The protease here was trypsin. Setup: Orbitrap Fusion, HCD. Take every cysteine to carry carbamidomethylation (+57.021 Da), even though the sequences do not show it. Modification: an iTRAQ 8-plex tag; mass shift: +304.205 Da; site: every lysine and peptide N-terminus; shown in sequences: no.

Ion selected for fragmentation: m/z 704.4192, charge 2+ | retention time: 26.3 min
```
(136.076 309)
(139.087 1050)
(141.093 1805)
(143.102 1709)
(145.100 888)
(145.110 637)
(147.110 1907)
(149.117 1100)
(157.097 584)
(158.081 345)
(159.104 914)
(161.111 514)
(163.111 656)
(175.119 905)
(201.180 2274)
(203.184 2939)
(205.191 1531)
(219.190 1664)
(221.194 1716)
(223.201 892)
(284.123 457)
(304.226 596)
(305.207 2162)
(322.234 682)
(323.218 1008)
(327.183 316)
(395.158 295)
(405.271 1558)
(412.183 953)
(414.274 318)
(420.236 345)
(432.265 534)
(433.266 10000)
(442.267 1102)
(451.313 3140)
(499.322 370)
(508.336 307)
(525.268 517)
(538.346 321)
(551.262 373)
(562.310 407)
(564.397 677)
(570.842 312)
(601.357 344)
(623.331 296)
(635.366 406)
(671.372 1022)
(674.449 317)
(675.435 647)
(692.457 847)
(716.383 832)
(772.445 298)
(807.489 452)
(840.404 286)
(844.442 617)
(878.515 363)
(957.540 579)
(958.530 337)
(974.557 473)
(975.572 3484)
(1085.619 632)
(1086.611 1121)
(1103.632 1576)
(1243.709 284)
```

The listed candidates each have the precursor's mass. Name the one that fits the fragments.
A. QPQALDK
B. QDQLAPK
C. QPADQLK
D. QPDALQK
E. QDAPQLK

Answer: C
For the b and y ions, the match counts are 5 for A, 4 for B, 10 for C, 7 for D and 8 for E.

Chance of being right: 0.99
Ion assignments: [(284.123, "int(PAD)"), (405.271, "a1"), (433.266, "b1"), (451.313, "y1"), (564.397, "y2"), (601.357, "b3"), (674.449, "y3-H2O"), (675.435, "y3-NH3"), (692.457, "y3"), (716.383, "b4"), (807.489, "y4"), (844.442, "b5"), (878.515, "y5"), (975.572, "y6")]